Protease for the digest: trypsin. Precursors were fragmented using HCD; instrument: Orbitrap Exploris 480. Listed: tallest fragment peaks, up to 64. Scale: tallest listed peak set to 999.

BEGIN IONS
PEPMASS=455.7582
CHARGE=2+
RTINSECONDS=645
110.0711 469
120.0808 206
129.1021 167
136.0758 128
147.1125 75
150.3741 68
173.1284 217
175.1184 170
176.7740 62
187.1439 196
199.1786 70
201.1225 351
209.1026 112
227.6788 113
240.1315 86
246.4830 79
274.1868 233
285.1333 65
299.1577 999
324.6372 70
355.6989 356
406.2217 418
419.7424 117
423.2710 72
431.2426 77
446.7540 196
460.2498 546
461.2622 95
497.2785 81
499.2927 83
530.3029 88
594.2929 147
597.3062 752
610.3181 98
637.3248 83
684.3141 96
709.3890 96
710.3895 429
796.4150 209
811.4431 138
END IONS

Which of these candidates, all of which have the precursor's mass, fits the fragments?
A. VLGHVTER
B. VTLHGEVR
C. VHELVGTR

The answer is B.

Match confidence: very high
Peak labels: 175.1184 (y1); 274.1868 (y2); 460.2498 (y4); 597.3062 (y5); 299.1577 (y5++); 710.3895 (y6); 355.6989 (y6++); 811.4431 (y7); 406.2217 (y7++); 201.1225 (b2); 637.3248 (b6); 173.1284 (a2); 446.7540 (p-H2O++); 110.0711 (immonium H)